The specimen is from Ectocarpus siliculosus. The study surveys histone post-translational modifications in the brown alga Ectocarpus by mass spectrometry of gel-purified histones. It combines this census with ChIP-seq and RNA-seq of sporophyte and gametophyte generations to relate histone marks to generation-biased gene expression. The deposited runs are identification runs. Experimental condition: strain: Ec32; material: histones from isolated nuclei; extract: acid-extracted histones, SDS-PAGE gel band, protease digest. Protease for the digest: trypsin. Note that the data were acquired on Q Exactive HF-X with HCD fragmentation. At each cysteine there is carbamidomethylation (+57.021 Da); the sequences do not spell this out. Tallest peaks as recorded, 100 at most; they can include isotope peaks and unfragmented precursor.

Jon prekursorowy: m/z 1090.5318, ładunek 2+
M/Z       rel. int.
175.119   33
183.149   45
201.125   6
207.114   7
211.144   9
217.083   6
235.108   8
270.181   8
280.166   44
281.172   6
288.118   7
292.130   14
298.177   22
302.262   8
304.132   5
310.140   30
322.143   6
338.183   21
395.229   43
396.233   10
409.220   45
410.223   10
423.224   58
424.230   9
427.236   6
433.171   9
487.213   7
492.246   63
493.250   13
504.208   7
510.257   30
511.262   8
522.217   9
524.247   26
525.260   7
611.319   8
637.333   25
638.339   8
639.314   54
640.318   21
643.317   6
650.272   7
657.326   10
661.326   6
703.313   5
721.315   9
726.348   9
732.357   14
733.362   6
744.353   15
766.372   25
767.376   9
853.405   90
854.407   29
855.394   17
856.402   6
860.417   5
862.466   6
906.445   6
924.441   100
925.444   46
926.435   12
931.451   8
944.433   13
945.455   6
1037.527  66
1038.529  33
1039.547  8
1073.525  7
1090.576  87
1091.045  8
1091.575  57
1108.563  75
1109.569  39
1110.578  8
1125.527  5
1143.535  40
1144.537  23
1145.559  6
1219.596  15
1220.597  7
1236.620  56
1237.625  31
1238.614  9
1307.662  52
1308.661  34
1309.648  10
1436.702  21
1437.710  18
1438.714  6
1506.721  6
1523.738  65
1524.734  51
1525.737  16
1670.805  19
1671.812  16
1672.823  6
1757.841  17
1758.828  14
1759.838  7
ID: (-17.03)-QTPISFSEAQALASELDAYR, very high, 99%
PTMs: cyclisation to pyroglutamate on the N-terminus
Monoisotopic mass: 2179.0433 Da
Precursor mass error: +2.6 ppm
Explained intensity: 84%
Observed mass: 2179.049 Da
Order not fixed by the main ion series: Q1-P3
Peaks accounted for: 175.12 (y1 +R), 338.18 (y2 +Y), 409.22 (y3 +A), 524.25 (y4 +D), 637.33 (y5 +L), 766.37 (y6 +E), 853.41 (y7 +S), 924.44 (y8 +A), 1037.53 (y9 +L), 1108.56 (y10 +A), 1236.62 (y11 +Q), 1307.66 (y12 +A), 1436.70 (y13 +E), 1523.74 (y14 +S), 1670.81 (y15 +F), 1757.84 (y16 +S), 310.14 (b3 +(-17.03)-QTP), 423.22 (b4 +I), 510.26 (b5 +S), 657.33 (b6 +F), 744.35 (b7 +S), 944.43 (b9 +EA), 1143.54 (b11 +QA), 1219.60 (y11-NH3), 1506.72 (y14-NH3), 292.13 (b3-H2O), 492.25 (b5-H2O), 639.31 (b6-H2O), 726.35 (b7-H2O), 855.39 (b8-H2O), 926.44 (b9-H2O), 1125.53 (b11-H2O), 1309.65 (b13-H2O), 395.23 (a4), 183.15 (PI-CO internal), 201.13 (IS internal), 207.11 (SF-CO internal), 211.14 (PI internal), 217.08 (SE internal), 235.11 (SF internal), 280.17 (PIS-H2O internal), 288.12 (SEA internal), 298.18 (PIS internal), 304.13 (SFS-H2O internal), 322.14 (SFS internal), 281.17 (PIS-H2O internal isotope), 396.23 (a4 isotope), 410.22 (y3 isotope), 424.23 (b4 isotope), 493.25 (b5-H2O isotope), 511.26 (b5 isotope), 638.34 (y5 isotope), 640.32 (b6-H2O isotope), 767.38 (y6 isotope), 854.41 (y7 isotope), 856.40 (b8-H2O isotope), 925.44 (y8 isotope), 1038.53 (y9 isotope), 1109.57 (y10 isotope), 1110.58 (y10 2nd isotope), 1144.54 (b11 isotope), 1220.60 (y11-NH3 isotope), 1237.63 (y11 isotope), 1308.66 (y12 isotope), 1437.71 (y13 isotope), 1438.71 (y13 2nd isotope), 1524.73 (y14 isotope), 1525.74 (y14 2nd isotope), 1671.81 (y15 isotope), 1672.82 (y15 2nd isotope)